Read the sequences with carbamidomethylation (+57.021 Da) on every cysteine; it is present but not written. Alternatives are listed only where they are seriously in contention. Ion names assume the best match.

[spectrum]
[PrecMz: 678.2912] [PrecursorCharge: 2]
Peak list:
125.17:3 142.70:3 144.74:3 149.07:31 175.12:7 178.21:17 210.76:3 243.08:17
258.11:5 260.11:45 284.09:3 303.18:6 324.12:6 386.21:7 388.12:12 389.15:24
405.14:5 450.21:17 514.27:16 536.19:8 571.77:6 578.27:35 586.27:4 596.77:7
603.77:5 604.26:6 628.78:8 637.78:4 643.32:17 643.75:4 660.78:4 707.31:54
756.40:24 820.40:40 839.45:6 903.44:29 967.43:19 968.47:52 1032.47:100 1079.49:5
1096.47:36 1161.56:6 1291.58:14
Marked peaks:
175.12 → y1 +R
303.18 → y2 +Q
450.21 → y3 +M(+15.99)
578.27 → y4 +Q
707.31 → y5 +E
820.40 → y6 +L
967.43 → y7 +M(+15.99)
1096.47 → y8 +E
260.11 → b2 +MQ
389.15 → b3 +E
536.19 → b4 +M(+15.99)
386.21 → y3-64
514.27 → y4-64
643.32 → y5-64
756.40 → y6-64
903.44 → y7-64
1032.47 → y8-64
603.77 → y9-18^2
604.26 → y9-17^2
243.08 → b2-17
Putative IDs: {"MQEM(+15.99)LEQM(+15.99)QR": "99%"}
Precursor error: -0.1 ppm | Intensity explained: 71% | Cleavages seen: 8 of 9 | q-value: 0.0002 | Measured neutral mass: 1354.568 Da | Order not shown by the fragments: M1-Q2

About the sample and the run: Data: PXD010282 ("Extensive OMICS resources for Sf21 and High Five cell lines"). The study's record names Spodoptera frugiperda and Trichoplusia ni. Experimental condition: strain: High Five; material: cells; extract: tryptic peptides, high pH reversed-phase prefractionated; method: MaxQuant Andromeda peak list, HCD FTMS. Enzymatic digestion was performed using trypsin. Fragments with a clear isotope pattern were recalculated as singly charged ions.